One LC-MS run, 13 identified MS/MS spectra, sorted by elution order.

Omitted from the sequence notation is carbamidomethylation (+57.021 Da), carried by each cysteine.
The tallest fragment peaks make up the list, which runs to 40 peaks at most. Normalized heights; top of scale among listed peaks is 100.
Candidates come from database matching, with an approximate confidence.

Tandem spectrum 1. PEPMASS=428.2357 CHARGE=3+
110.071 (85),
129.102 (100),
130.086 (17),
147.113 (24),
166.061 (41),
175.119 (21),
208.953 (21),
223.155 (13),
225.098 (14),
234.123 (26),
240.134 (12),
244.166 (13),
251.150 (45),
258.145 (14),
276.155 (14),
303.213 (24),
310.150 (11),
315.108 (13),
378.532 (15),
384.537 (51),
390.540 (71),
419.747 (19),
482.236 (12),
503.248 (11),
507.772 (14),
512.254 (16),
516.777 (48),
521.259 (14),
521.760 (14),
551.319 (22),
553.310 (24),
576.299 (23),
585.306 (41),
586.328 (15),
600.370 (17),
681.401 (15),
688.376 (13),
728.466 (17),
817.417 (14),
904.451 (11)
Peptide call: IHSKEHFKEK
Confidence: 99%
Chemical formula: C58H91N17O16; Mass error: +1.8 ppm; Explained intensity: 57%
Explained peaks: 147.113 (y1) | 276.155 (y2) | 551.319 (y4) | 688.376 (y5) | 817.417 (y6) | 516.777 (y8(2+)) | 585.306 (y9(2+)) | 390.540 (y9(3+)) | 251.150 (b2) | 129.102 (y1-H2O) | 130.086 (y1-NH3) | 258.145 (y2-H2O) | 507.772 (y8-H2O(2+)) | 576.299 (y9-H2O(2+)) | 223.155 (a2) | 482.236 (int HSKE) | 110.071 (imm. H)

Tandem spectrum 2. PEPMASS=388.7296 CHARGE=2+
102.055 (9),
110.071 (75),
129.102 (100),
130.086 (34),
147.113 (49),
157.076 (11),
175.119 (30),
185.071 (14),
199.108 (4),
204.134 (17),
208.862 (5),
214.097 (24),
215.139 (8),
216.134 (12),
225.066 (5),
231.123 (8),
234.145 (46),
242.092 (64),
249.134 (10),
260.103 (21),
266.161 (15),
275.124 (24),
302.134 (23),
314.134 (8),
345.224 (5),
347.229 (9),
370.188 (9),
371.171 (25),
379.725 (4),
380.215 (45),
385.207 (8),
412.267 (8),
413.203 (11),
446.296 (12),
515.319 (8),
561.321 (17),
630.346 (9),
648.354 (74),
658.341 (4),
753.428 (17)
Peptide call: KSDVISK
Confidence: 99%
Chemical formula: C33H61N9O12; Mass error: +0.9 ppm; Explained intensity: 53%
Explained peaks: 147.113 (y1) | 234.145 (y2) | 347.229 (y3) | 446.296 (y4) | 561.321 (y5) | 648.354 (y6) | 216.134 (b2) | 630.346 (b6) | 129.102 (y1-H2O) | 130.086 (y1-NH3) | 215.139 (y4-NH3(2+)) | 199.108 (b2-NH3) | 314.134 (b3-NH3) | 413.203 (b4-NH3) | 379.725 (precursor-H2O(2+)) | 380.215 (precursor-NH3(2+)) | 302.134 (int SDV)

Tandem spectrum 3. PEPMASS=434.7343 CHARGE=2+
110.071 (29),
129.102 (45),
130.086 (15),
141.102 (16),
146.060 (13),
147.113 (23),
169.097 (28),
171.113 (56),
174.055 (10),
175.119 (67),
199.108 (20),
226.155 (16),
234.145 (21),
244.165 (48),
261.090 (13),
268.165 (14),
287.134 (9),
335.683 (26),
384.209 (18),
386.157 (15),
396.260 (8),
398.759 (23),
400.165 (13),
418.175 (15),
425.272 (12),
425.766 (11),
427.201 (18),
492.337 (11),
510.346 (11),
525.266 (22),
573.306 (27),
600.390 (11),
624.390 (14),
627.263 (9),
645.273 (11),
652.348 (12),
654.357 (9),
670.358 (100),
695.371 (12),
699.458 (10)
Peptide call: TPPPMTPK
Confidence: 99%
Chemical formula: C39H65N9O11S; Mass error: +1.9 ppm; Explained intensity: 51%
Explained peaks: 147.113 (y1) | 244.165 (y2) | 573.306 (y5) | 670.358 (y6) | 335.683 (y6(2+)) | 384.209 (y7(2+)) | 199.108 (b2) | 129.102 (y1-H2O) | 130.086 (y1-NH3) | 226.155 (y2-H2O) | 652.348 (y6-H2O) | 171.113 (a2) | 268.165 (a3) | 427.201 (int PPMT)

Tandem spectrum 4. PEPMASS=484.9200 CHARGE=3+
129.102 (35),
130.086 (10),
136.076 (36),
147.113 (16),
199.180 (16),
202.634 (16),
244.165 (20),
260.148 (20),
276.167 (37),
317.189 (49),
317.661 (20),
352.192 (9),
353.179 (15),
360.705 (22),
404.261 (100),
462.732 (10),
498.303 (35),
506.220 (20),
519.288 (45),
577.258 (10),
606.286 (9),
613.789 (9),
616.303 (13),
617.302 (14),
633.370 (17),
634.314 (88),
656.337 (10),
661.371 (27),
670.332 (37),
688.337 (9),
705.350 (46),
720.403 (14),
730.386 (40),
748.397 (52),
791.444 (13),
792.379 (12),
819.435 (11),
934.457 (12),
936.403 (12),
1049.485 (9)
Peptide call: LLRDYSADDTRK
Confidence: 99%
Chemical formula: C61H101N19O22; Mass error: +0.9 ppm; Explained intensity: 77%
Explained peaks: 147.113 (y1) | 404.261 (y3) | 202.634 (y3(2+)) | 519.288 (y4) | 260.148 (y4(2+)) | 634.314 (y5) | 317.661 (y5(2+)) | 705.350 (y6) | 353.179 (y6(2+)) | 792.379 (y7) | 613.789 (y10(2+)) | 670.332 (y11(2+)) | 498.303 (b4) | 661.371 (b5) | 748.397 (b6) | 819.435 (b7) | 934.457 (b8) | 1049.485 (b9) | 129.102 (y1-H2O) | 130.086 (y1-NH3) | 616.303 (y5-H2O) | 730.386 (b6-H2O) | 199.180 (a2) | 633.370 (a5) | 720.403 (a6) | 791.444 (a7) | 136.076 (imm. Y)

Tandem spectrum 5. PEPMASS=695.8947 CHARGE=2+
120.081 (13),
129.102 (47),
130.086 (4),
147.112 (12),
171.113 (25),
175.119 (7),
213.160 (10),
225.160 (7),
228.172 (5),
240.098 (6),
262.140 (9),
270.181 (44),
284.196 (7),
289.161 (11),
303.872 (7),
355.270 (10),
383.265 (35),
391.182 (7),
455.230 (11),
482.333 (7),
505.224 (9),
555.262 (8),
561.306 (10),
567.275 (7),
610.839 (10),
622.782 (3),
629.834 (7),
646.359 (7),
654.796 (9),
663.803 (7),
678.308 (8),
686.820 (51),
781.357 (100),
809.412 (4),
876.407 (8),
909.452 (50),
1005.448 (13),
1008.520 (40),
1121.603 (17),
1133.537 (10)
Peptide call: VAVLVKPEHENR
Confidence: 99%
Chemical formula: C61H103N19O18; Mass error: +1.4 ppm; Explained intensity: 64%
Explained peaks: 175.119 (y1) | 289.161 (y2) | 555.262 (y4) | 781.357 (y6) | 391.182 (y6(2+)) | 909.452 (y7) | 455.230 (y7(2+)) | 1008.520 (y8) | 1121.603 (y9) | 561.306 (y9(2+)) | 610.839 (y10(2+)) | 646.359 (y11(2+)) | 171.113 (b2) | 270.181 (b3) | 383.265 (b4) | 482.333 (b5) | 355.270 (a4) | 213.160 (int VL) | 228.172 (int VK) | 284.196 (int AVL)

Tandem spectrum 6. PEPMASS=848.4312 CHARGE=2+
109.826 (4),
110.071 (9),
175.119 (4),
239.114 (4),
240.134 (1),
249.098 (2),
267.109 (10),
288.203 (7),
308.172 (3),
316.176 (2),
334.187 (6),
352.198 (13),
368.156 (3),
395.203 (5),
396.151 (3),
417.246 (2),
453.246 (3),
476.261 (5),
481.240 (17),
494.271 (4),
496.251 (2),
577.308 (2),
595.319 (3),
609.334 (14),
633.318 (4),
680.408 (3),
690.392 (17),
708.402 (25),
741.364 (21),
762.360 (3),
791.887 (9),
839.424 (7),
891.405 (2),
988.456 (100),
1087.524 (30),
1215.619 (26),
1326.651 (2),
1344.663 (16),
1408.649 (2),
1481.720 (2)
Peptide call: ITHEKVPEESEELR
Confidence: 99%
Chemical formula: C72H118N20O27; Mass error: +0.2 ppm; Explained intensity: 94%
Explained peaks: 175.119 (y1) | 288.203 (y2) | 417.246 (y3) | 633.318 (y5) | 762.360 (y6) | 891.405 (y7) | 988.456 (y8) | 1087.524 (y9) | 1215.619 (y10) | 1344.663 (y11) | 1481.720 (y12) | 741.364 (y12(2+)) | 791.887 (y13(2+)) | 352.198 (b3) | 481.240 (b4) | 609.334 (b5) | 708.402 (b6) | 1408.649 (b12) | 1326.651 (y11-H2O) | 334.187 (b3-H2O) | 690.392 (b6-H2O) | 453.246 (a4) | 680.408 (a6) | 839.424 (precursor-H2O(2+)) | 239.114 (int TH) | 249.098 (int HE-H2O) | 267.109 (int HE) | 368.156 (int THE) | 395.203 (int HEK) | 494.271 (int HEKV) | 496.251 (int THEK) | 110.071 (imm. H)

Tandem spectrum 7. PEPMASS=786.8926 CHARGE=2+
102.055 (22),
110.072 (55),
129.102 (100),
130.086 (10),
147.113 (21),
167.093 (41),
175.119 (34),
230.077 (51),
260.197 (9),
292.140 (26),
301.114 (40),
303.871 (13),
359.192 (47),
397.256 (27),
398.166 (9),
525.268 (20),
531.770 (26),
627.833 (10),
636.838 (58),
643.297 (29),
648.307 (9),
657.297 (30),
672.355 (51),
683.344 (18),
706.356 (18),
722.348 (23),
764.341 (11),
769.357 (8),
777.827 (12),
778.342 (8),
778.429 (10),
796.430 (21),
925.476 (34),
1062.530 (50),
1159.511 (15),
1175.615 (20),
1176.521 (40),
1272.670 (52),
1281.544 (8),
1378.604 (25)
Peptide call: NDAPLHEINGDHLK
Confidence: 99%
Chemical formula: C67H105N21O23; Mass error: +0.9 ppm; Explained intensity: 69%
Explained peaks: 147.113 (y1) | 260.197 (y2) | 397.256 (y3) | 683.344 (y6) | 796.430 (y7) | 925.476 (y8) | 1062.530 (y9) | 531.770 (y9(2+)) | 1175.615 (y10) | 1272.670 (y11) | 636.838 (y11(2+)) | 672.355 (y12(2+)) | 230.077 (b2) | 301.114 (b3) | 398.166 (b4) | 648.307 (b6) | 1176.521 (b11) | 657.297 (b12(2+)) | 129.102 (y1-H2O) | 130.086 (y1-NH3) | 627.833 (y11-H2O(2+)) | 102.055 (imm. E) | 110.072 (imm. H)

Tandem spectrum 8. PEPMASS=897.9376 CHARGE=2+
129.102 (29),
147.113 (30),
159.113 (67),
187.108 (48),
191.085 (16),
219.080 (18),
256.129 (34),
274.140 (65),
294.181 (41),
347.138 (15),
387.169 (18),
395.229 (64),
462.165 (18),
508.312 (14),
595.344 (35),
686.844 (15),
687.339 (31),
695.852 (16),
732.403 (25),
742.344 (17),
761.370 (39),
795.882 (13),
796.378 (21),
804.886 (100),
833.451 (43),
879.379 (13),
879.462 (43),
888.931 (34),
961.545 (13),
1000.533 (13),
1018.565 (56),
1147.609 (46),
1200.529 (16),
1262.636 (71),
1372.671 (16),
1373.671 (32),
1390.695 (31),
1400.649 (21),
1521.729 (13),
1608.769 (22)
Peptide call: SVSMQDEGKTHSITFK
Confidence: 99%
Chemical formula: C76H123N21O27S; Mass error: -0.6 ppm; Explained intensity: 93%
Explained peaks: 147.113 (y1) | 294.181 (y2) | 395.229 (y3) | 508.312 (y4) | 595.344 (y5) | 732.403 (y6) | 833.451 (y7) | 961.545 (y8) | 1018.565 (y9) | 1147.609 (y10) | 1262.636 (y11) | 1390.695 (y12) | 695.852 (y12(2+)) | 1521.729 (y13) | 761.370 (y13(2+)) | 1608.769 (y14) | 804.886 (y14(2+)) | 187.108 (b2) | 274.140 (b3) | 1200.529 (b11) | 1400.649 (b13) | 129.102 (y1-H2O) | 1373.671 (y12-NH3) | 686.844 (y12-H2O(2+)) | 687.339 (y12-NH3(2+)) | 795.882 (y14-H2O(2+)) | 796.378 (y14-NH3(2+)) | 256.129 (b3-H2O) | 387.169 (b4-H2O) | 742.344 (b14-H2O(2+)) | 159.113 (a2) | 888.931 (precursor-H2O(2+)) | 191.085 (int SM-CO) | 219.080 (int SM) | 347.138 (int SMQ) | 462.165 (int SMQD)

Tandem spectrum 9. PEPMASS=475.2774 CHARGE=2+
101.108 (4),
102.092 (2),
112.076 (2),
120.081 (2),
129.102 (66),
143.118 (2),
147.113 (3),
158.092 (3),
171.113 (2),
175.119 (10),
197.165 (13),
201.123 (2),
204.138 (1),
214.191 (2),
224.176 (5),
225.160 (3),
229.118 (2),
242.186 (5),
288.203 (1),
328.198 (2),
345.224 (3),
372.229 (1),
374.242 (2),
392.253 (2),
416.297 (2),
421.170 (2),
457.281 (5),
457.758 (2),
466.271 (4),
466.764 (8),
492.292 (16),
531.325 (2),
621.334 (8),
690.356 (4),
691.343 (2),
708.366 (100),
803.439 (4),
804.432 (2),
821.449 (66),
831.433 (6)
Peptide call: KLSEFGIR
Confidence: 99%
Chemical formula: C43H72N12O12; Mass error: +1.0 ppm; Explained intensity: 70%
Explained peaks: 175.119 (y1) | 288.203 (y2) | 345.224 (y3) | 492.292 (y4) | 621.334 (y5) | 708.366 (y6) | 821.449 (y7) | 242.186 (b2) | 158.092 (y1-NH3) | 328.198 (y3-NH3) | 690.356 (y6-H2O) | 691.343 (y6-NH3) | 803.439 (y7-H2O) | 224.176 (b2-H2O) | 225.160 (b2-NH3) | 101.108 (a1) | 214.191 (a2) | 466.271 (precursor-H2O(2+)) | 466.764 (precursor-NH3(2+)) | 143.118 (int GI-CO) | 171.113 (int GI) | 201.123 (int LS) | 421.170 (int SEFG) | 120.081 (imm. F)

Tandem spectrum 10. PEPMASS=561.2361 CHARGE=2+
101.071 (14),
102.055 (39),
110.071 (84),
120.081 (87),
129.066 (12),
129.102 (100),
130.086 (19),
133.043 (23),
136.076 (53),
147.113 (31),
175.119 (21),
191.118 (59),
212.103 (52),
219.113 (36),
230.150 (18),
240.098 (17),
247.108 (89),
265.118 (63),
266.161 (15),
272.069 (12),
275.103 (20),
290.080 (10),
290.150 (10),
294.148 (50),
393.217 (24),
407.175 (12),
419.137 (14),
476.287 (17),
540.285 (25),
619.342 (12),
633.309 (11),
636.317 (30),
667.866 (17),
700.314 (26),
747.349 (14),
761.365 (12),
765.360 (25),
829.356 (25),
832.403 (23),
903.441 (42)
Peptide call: EYECFVM[Oxidation]K
Confidence: 99%
Chemical formula: C49H72N10O16S2; Mass error: +0.6 ppm; Explained intensity: 54%
Explained peaks: 147.113 (y1) | 294.148 (y2) | 393.217 (y3) | 540.285 (y4) | 700.314 (y5) | 829.356 (y6) | 129.102 (y1-H2O) | 130.086 (y1-NH3) | 230.150 (y2-CH4SO) | 476.287 (y4-CH4SO) | 636.317 (y5-CH4SO) | 765.360 (y6-CH4SO) | 275.103 (b2-H2O) | 102.055 (a1) | 265.118 (a2) | 407.175 (int CFV) | 120.081 (imm. F) | 133.043 (imm. C(cam)) | 136.076 (imm. Y)
Another precursor seems to contribute: AFAAQEDLEK (2+), giving 219.113 (b2) | 290.150 (b3) | 633.309 (y5) | 761.365 (y6) | 832.403 (y7) | 903.441 (y8)

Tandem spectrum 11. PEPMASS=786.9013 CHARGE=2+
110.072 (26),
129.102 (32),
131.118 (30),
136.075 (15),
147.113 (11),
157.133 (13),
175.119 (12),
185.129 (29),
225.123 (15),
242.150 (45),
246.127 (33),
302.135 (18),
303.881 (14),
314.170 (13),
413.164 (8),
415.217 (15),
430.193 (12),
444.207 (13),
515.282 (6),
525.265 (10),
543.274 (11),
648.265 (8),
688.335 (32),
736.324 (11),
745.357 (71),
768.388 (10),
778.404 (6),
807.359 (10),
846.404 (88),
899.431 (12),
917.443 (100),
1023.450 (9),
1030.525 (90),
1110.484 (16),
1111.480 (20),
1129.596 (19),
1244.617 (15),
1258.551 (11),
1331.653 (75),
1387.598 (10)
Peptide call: LQSDVLATGPTSNNR
Confidence: 99%
Chemical formula: C64H109N21O25; Mass error: -1.5 ppm; Explained intensity: 70%
Explained peaks: 175.119 (y1) | 688.335 (y6) | 745.357 (y7) | 846.404 (y8) | 917.443 (y9) | 1030.525 (y10) | 1129.596 (y11) | 1244.617 (y12) | 1331.653 (y13) | 242.150 (b2) | 444.207 (b4) | 543.274 (b5) | 899.431 (y9-H2O) | 225.123 (b2-NH3) | 525.265 (b5-H2O) | 515.282 (a5) | 157.133 (int LA-CO) | 185.129 (int LA) | 302.135 (int SDV) | 415.217 (int SDVL) | 430.193 (int QSDV)

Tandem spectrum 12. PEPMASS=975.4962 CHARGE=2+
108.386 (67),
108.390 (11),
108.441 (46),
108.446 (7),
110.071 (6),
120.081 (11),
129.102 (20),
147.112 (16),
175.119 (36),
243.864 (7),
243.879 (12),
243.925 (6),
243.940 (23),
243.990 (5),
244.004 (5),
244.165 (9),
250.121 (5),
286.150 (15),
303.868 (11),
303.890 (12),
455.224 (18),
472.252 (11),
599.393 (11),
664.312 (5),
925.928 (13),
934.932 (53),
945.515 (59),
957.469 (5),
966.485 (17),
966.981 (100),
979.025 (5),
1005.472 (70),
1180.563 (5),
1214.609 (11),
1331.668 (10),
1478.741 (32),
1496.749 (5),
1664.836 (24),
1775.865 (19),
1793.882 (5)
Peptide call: REPAPNAPGDIAAAFPAER
Confidence: 90%
Chemical formula: C85H132N26O27; Mass error: +1.2 ppm; Explained intensity: 55%
Explained peaks: 175.119 (y1) | 472.252 (y4) | 945.515 (y9) | 1214.609 (y12) | 1496.749 (y15) | 1664.836 (y17) | 1793.882 (y18) | 286.150 (b2) | 1005.472 (b10) | 1331.668 (b14) | 1478.741 (b15) | 1775.865 (b18) | 455.224 (y4-NH3) | 966.485 (precursor-H2O(2+)) | 966.981 (precursor-NH3(2+)) | 120.081 (imm. F)

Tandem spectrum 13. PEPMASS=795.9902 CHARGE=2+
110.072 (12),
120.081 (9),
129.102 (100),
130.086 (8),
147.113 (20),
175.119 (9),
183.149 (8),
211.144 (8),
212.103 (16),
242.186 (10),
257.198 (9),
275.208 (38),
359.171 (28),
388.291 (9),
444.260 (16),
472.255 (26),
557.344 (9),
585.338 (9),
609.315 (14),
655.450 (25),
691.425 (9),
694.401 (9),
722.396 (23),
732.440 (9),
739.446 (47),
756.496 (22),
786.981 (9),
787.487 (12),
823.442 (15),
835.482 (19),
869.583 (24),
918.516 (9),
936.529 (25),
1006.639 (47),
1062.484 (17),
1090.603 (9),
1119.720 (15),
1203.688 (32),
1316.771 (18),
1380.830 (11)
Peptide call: IPNFLHLTPVAIKK
Confidence: 99%
Chemical formula: C77H127N19O17; Mass error: +0.1 ppm; Explained intensity: 91%
Explained peaks: 147.113 (y1) | 275.208 (y2) | 388.291 (y3) | 655.450 (y6) | 756.496 (y7) | 869.583 (y8) | 1006.639 (y9) | 1119.720 (y10) | 1380.830 (y12) | 739.446 (y13(2+)) | 211.144 (b2) | 472.255 (b4) | 585.338 (b5) | 722.396 (b6) | 835.482 (b7) | 936.529 (b8) | 1203.688 (b11) | 1316.771 (b12) | 129.102 (y1-H2O) | 130.086 (y1-NH3) | 257.198 (y2-H2O) | 918.516 (b8-H2O) | 183.149 (a2) | 444.260 (a4) | 557.344 (a5) | 694.401 (a6) | 786.981 (precursor-H2O(2+)) | 212.103 (int PN) | 242.186 (int IK) | 359.171 (int PNF) | 609.315 (int PNFLH) | 110.072 (imm. H) | 120.081 (imm. F) | 787.487 (precursor-H2O(2+) 13C)

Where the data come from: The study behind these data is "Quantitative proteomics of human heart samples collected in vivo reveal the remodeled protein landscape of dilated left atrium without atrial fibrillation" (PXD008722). The sample is from Homo sapiens. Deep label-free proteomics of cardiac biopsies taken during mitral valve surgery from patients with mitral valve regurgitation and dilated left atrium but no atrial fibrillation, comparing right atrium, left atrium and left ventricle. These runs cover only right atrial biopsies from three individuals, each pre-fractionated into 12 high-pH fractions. The sample: material: right atrium biopsy; clinical group: mitral valve regurgitation; fraction: 7. Protein digestion was performed with trypsin. The peptide ions were fragmented by HCD; the mass spectrometer was Q Exactive.